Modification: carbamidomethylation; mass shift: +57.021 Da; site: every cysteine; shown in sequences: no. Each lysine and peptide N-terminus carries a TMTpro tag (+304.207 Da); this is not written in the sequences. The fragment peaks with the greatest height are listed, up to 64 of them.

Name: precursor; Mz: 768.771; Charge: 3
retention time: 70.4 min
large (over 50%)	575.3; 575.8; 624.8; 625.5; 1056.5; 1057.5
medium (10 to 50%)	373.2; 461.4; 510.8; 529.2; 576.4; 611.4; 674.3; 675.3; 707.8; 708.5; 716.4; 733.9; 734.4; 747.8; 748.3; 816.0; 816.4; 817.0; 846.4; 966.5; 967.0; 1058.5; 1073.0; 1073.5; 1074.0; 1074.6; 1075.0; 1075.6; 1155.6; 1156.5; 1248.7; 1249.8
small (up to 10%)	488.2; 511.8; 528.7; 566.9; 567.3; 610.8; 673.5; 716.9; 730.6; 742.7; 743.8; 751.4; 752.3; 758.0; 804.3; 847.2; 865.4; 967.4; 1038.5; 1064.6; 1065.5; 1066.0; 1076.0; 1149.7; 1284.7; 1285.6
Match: RPLHIVEVPLGDGEDVVR (confidence 99%)
Modifications: only the fixed ones; Chemical formula: C96[13C]7H171N27[15N]2O30; Calculated mass: 2303.2922 Da; Share of listed intensity explained: 47%; Protein match: Trypsin-co-occurring domain-containing protein (KY5_6429, A0A291QIT7); Location: 7-24; Taxon: Streptomyces formicae; Measured neutral mass: 2303.291 Da; Residues the ladder does not order: R1-V6, G11-D12, G13-E14
Marked peaks:
| m/z | ion |
|---|---|
| 373.2 | y3 |
| 488.2 | y4 |
| 674.3 | y6 |
| 846.4 | y8 |
| 1056.5 | y10 |
| 529.2 | y10 2+ |
| 1155.6 | y11 |
| 1284.7 | y12 |
| 510.8 | b6 2+ |
| 1149.7 | b7 |
| 575.8 | b7 2+ |
| 1248.7 | b8 |
| 624.8 | b8 2+ |
| 673.5 | b9 2+ |
| 816.4 | b12 2+ |
| 967.0 | b15 2+ |
| 1066.0 | b17 2+ |
| 1038.5 | y10-H2O |
| 461.4 | b1 or b5 2+ |
| 675.3 | y6 isotope |
| 847.2 | y8 isotope |
| 1057.5 | y10 isotope |
| 1285.6 | y12 isotope |

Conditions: Biological source: Streptomyces formicae. The sample: material: whole-cell biomass; medium: SFM agar; time: 5 days growth. Digestion was done with trypsin. Mass spectrometer Orbitrap Eclipse, fragmentation CID. Fragments were measured at unit resolution, so match them within 0.5 m/z.